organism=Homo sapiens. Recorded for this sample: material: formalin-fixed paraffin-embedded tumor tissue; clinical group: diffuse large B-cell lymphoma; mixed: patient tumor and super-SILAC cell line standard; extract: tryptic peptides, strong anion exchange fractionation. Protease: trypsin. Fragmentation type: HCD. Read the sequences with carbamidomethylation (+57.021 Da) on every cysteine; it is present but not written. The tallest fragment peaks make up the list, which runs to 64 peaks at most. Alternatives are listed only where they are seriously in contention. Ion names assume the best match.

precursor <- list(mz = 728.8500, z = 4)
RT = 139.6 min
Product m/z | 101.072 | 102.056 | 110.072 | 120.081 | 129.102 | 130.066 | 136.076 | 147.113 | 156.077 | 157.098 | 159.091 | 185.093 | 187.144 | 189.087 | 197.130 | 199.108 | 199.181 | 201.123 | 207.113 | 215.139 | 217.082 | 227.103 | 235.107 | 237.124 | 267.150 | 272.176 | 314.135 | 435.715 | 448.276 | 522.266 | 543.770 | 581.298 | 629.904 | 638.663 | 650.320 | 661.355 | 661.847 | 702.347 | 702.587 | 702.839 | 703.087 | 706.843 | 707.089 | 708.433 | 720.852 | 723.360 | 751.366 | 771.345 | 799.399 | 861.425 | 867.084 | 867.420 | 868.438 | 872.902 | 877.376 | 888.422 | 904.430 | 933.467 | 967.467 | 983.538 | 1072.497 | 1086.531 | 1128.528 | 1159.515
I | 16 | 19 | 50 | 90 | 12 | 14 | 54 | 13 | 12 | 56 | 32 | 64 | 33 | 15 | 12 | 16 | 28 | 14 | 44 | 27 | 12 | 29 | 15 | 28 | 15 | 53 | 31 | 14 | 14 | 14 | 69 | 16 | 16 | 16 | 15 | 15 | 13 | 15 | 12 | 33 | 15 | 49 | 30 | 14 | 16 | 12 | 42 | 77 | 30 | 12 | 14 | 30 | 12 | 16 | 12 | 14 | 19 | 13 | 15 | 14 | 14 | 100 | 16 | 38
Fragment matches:
101.072	Imm-Q
102.056	Imm-E
110.072	Imm-H
120.081	Imm-F
136.076	Imm-Y
157.098	a2
159.091	Imm-W
185.093	b2
189.087	internal ES-CO
199.108	internal PT
201.123	internal SI
217.082	internal ES
227.103	internal PE
314.135	b3
435.715	y7-H2O²⁺
522.266	y4
543.770	y9²⁺
650.320	y5
706.843	y24⁴⁺
707.089	y24⁴⁺ iso1
751.366	y6
799.399	y14²⁺
888.422	y7
904.430	b16-H2O²⁺
1072.497	b19-NH3²⁺
1086.531	y9
1159.515	b10-H2O
Interpretation: SPESDSIQWFHNGNLIPTHTQPSYR with an M+1 precursor [60%]; alternatively SPESDSIQWFHN(deam)GNLIPTHTQPSYR [20%]